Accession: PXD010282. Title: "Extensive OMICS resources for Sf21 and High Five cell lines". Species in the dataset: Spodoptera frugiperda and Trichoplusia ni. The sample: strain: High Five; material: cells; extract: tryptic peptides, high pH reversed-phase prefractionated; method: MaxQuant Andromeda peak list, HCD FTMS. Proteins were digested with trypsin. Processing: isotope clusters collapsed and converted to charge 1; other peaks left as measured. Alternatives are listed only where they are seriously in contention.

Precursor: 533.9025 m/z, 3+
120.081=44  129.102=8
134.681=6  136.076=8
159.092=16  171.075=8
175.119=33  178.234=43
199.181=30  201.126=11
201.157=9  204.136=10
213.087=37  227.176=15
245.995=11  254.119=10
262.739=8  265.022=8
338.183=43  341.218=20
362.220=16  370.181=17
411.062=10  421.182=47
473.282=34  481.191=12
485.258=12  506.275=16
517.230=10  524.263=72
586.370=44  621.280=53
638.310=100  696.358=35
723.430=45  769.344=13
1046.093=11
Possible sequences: {"ILNMEDDMNWYR": "99%"}
PTMs: none
Elemental formula: C69H102N18O22S2
Monoisotopic mass: 1598.6857 Da
Explained intensity: 45%
Cleavages seen: 7 of 11
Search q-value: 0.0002
Measured neutral mass: 1598.686 Da
Peaks accounted for:
y4	638.310
y3	524.263
y4-NH3	621.280
y2	338.183
y1	175.119
a2	199.181
b3	341.218
W immonium	159.092
b2	227.176
y5	769.344
y3-NH3^2+	254.119
Y immonium	136.076